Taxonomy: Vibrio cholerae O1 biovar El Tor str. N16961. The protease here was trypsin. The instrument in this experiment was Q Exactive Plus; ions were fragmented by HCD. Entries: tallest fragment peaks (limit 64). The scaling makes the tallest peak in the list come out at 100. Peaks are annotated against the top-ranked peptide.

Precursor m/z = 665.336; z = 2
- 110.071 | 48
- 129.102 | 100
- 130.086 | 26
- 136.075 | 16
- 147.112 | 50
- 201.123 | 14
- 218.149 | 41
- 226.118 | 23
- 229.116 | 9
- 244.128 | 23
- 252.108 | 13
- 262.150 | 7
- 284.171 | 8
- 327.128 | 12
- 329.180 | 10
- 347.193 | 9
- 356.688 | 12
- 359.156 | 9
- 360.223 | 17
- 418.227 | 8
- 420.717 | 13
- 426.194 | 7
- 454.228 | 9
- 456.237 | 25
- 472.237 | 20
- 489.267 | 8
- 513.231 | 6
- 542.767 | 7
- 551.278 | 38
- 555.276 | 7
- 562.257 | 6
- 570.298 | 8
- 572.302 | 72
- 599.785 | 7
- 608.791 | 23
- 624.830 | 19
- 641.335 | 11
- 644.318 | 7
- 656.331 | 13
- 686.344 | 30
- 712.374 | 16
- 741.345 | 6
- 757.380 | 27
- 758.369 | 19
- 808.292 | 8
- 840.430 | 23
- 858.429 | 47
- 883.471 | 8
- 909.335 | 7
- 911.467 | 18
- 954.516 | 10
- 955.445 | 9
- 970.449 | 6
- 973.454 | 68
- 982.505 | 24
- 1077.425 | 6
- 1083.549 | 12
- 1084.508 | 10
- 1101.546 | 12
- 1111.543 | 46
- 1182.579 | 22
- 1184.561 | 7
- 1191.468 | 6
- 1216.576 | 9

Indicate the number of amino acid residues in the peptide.
12 residues in total.

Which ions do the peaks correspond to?
y1	147.11
y3	360.22
y5	572.30
y6	686.34
y7	757.38
y8	858.43
y9	973.45
y10	1101.55
y10^2+	551.28
y11	1216.58
y11^2+	608.79
b2	229.12
b4	472.24
b6	644.32
b7	758.37
b9	970.45
y1-H2O	129.10
y1-NH3	130.09
y8-H2O^2+	420.72
y9-H2O	955.45
y10-NH3^2+	542.77
y11-H2O^2+	599.79
b4-H2O	454.23
b5-H2O	555.28
b7-NH3	741.35
a2	201.12
precursor-H2O^2+	656.33
internal-DK	244.13
internal-NPD	327.13
internal-DKD	359.16
internal-PDNV	426.19

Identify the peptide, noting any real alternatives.
IDKDTANPDNVK
Estimated probability: 99%